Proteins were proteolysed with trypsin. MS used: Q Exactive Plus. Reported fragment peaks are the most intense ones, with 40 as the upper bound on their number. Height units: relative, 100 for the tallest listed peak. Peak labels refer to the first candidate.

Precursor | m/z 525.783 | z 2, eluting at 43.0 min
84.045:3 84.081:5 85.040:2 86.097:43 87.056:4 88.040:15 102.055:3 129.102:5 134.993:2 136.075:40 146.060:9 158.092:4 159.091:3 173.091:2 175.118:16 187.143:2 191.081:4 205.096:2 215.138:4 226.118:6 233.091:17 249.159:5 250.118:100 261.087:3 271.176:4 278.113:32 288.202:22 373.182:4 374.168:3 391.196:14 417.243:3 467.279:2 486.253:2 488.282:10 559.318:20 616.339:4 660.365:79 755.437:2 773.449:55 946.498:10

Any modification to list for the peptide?
Negative.

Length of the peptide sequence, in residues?
Residue count: 9.

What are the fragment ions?
- y1 +R, 175.12
- y2 +L, 288.20
- y3 +E, 417.24
- y4 +A, 488.28
- y5 +A, 559.32
- y6 +T, 660.37
- y7 +I, 773.45
- b2 +NY, 278.11
- b3 +I, 391.20
- y1-NH3, 158.09
- y2-NH3, 271.18
- y7-H2O, 755.44
- b2-NH3, 261.09
- b3-H2O, 373.18
- b3-NH3, 374.17
- a1, 87.06
- a2, 250.12
- int TA, 173.09
- int IT-CO, 187.14
- int IT, 215.14
- immonium E-H2O, 84.05
- immonium L/I, 86.10
- immonium E, 102.06
- immonium Y, 136.08

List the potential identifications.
{"NYITAAELR": "99%"}

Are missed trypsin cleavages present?
No site was missed.

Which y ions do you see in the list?
y1, y2, y3, y4, y5, y6 and y7.

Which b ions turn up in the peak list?
b2 and b3.

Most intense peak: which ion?
At m/z 250.118: a2, corresponding to the first 2 residues (NY), charge 1+, minus CO.